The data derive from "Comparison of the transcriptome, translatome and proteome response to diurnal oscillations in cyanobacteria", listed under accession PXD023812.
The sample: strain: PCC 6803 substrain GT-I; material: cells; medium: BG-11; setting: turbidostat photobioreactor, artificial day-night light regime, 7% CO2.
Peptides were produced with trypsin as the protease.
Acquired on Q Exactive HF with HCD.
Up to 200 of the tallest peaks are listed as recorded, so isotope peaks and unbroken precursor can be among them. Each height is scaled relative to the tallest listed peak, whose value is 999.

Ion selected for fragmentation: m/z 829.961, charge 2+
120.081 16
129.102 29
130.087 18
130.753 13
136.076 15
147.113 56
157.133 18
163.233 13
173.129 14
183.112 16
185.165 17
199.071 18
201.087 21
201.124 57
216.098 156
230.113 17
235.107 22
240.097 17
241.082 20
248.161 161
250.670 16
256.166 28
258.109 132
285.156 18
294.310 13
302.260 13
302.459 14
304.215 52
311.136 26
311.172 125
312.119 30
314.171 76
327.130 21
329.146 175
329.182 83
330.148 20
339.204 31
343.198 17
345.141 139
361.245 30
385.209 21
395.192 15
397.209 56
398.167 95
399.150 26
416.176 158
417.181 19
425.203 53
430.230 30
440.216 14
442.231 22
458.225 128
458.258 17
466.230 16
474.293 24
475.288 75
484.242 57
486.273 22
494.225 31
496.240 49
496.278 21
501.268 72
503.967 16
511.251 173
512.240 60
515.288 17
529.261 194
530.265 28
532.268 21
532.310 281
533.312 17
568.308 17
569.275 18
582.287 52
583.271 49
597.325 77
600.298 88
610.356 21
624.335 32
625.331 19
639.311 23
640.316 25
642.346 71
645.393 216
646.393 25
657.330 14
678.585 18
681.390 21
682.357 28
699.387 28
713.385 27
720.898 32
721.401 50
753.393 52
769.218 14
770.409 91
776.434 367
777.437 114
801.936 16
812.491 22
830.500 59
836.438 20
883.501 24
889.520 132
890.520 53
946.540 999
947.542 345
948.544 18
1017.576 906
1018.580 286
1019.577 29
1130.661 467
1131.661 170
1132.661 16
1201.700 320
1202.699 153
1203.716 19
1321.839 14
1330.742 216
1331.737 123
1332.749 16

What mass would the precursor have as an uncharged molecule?
The expression (m/z − 1.00728) × 2 evaluates to 1657.907 Da.

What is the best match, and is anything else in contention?
LSQEALAGIMLGNITK
Est. probability: 99%
Competing matches: none

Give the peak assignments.
y1+ 147.11 | y2+ 248.16 | y3+ 361.25 | y4+ 475.29 | y5+ 532.31 | y6+ 645.39 | y7+ 776.43 | y8+ 889.52 | y9+ 946.54 | y10+ 1017.58 | y11+ 1130.66 | y12+ 1201.70 | y13+ 1330.74 | b2+ 201.12 | b3+ 329.18 | b4+ 458.23 | b5+ 529.26 | b6+ 642.35 | b7+ 713.39 | b8+ 770.41 | y1-H2O+ 129.10 | y1-NH3+ 130.09 | y4-NH3+ 458.26 | y5-NH3+ 515.29 | y14-H2O++ 720.90 | b2-H2O+ 183.11 | b3-H2O+ 311.17 | b4-H2O+ 440.22 | b5-H2O+ 511.25 | b5-NH3+ 512.24 | b6-H2O+ 624.34 | a2+ 173.13 | a4+ 430.23 | a5+ 501.27 | int. EA 201.09 | int. SQ 216.10 | int. QE-CO 230.11 | int. QE-H2O 240.10 | int. ALA 256.17 | int. QE 258.11 | int. LGN 285.16 | int. QEA-H2O 311.14 | int. EAL 314.17 | int. SQE-H2O 327.13 | int. QEA 329.15 | int. SQE 345.14 | int. EALA 385.21 | int. SQEA 416.18 | int. QEAL 442.23 | int. QEA isotope 330.15 | int. SQEA isotope 417.18 | b5+ isotope 530.27 | y5+ isotope 533.31 | y6+ isotope 646.39 | y14-H2O++ isotope 721.40 | y7+ isotope 777.44 | y8+ isotope 890.52 | y9+ isotope 947.54 | y9+ 2nd isotope 948.54 | y10+ isotope 1018.58 | y10+ 2nd isotope 1019.58 | y11+ isotope 1131.66 | y11+ 2nd isotope 1132.66 | y12+ isotope 1202.70 | y13+ isotope 1331.74 | y13+ 2nd isotope 1332.75